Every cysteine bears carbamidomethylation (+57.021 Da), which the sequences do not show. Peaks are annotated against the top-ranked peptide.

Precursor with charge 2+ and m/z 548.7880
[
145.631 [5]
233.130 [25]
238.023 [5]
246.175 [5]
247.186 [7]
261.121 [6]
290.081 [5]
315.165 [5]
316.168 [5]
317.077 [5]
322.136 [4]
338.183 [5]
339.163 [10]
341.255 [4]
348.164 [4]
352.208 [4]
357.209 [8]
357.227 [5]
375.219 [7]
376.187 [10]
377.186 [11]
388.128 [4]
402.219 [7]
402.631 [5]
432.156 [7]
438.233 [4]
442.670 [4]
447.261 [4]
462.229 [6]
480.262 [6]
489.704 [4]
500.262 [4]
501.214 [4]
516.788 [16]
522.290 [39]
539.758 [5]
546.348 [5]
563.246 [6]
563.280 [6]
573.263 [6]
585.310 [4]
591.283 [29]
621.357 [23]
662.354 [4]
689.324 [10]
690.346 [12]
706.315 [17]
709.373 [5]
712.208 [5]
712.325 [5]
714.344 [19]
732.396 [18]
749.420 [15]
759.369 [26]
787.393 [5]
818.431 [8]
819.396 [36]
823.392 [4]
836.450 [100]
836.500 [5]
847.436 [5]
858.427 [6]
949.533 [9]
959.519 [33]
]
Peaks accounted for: 836.45 [y7+], 522.29 [y4+], 233.13 [a2+], 621.36 [y5+], 732.40 [y6-NH3+], 516.79 [prec-CH4SO++], 749.42 [y6+], 376.19 [VFE internal], 949.53 [y8+], 818.43 [y7-H2O+], 357.21 [y3-H2O+], 375.22 [y3+], 787.39 [b7-CH4SO+], 315.17 [SQV internal], 348.16 [b3+]
Hits:
#1 M[Oxidation]ISQVFEVK (99%)
Molecular formula: C49H81N11O15S; Mass error: -1.8 ppm; Backbone bonds with an ion: 6 of 8; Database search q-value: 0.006; Order not fixed by the main ion series: E7-K9

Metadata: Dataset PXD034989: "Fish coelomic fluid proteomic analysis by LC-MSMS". Protease for the digest: trypsin. MS/MS acquired on timsTOF Pro.